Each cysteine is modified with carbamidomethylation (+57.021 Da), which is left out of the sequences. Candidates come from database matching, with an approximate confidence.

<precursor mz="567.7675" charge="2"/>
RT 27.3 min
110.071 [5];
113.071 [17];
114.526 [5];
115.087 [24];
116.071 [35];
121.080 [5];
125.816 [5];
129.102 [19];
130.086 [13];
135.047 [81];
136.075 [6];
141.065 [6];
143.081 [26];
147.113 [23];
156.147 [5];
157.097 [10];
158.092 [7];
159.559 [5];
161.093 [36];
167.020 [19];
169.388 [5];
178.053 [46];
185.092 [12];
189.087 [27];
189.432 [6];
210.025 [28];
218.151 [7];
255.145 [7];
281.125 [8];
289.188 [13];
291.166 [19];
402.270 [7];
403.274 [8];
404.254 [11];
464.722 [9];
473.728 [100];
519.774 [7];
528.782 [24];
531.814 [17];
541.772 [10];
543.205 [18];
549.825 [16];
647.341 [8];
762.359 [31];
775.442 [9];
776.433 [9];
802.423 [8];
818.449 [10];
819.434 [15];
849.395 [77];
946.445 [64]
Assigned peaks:
  147.113 y1 +K
  291.166 y3 +GS
  404.254 y4 +I
  647.341 y6 +NE
  762.359 y7 +D
  849.395 y8 +S
  946.445 y9 +P
  473.728 y9++
  189.087 b2 +ST
  129.102 y1-H2O
  130.086 y1-NH3
  464.722 y9-H2O++
  161.093 a2
  157.097 internal-PS-CO
  185.092 internal-PS
  543.205 internal-PSDNE
Sequence: STPSDNEIGSK
Conf.: 99%
PTMs: none | Chemical formula: C45H75N13O21 | Mass error: +0.4 ppm | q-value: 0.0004 | Precursor neutral mass: 1133.520 Da | Residues whose order the peaks leave open: S1-T2, N6-E7, G9-S10

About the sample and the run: Digestion: trypsin. Instrument and fragmentation method: Q Exactive, HCD.